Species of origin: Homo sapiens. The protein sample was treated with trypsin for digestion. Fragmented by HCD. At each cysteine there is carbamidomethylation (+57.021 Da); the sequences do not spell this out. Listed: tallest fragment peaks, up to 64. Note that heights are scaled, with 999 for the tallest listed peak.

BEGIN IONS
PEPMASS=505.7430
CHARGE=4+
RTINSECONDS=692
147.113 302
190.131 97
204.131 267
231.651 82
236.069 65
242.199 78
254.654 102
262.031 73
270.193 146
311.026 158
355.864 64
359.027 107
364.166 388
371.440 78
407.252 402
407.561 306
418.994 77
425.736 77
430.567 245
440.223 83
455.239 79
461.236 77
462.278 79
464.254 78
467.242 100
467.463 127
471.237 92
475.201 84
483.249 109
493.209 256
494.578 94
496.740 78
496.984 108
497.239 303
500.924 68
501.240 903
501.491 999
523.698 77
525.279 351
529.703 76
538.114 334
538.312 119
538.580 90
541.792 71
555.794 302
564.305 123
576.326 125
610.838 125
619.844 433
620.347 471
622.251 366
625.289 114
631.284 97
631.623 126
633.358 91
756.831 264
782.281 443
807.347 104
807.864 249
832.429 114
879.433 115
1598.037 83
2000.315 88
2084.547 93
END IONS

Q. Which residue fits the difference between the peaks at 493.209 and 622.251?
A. Between the peaks lies a gap of 129.042, matching glutamate (E), for which the residue mass is 129.043.

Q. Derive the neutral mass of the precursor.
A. Neutral mass: 2018.943 Da; formula: (m/z − 1.00728) × 4.

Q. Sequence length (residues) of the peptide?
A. A total of 16 residues.

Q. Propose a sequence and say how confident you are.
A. RIHTGERPYKCEECGK [90%]

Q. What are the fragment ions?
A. 147.113: y1+, 364.166: y3+, 493.209: y4+, 622.251: y5+, 782.281: y6+, 756.831: y12++, 270.193: b2+, 407.252: b3+, 254.654: b4++, 425.736: b7++, 555.794: b9++, 619.844: b10++, 625.289: b15+++, 475.201: y4-H2O+, 610.838: b10-H2O++, 242.199: a2+, 501.240: precursor-H2O++++, 501.491: precursor-NH3++++, 440.223: internal GERP, 620.347: b10++ 13C

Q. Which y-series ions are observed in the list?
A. y1, y3, y4, y5, y6 and y12.

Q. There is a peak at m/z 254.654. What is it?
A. The identity of the m/z 254.654 peak is b4++: the first 4 residues (RIHT), charge 2+.

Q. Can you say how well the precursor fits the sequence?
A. The m/z calculates to 505.7426, so the error is +0.7 ppm.

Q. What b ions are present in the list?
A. b2, b3, b4, b7, b9, b10 and b15.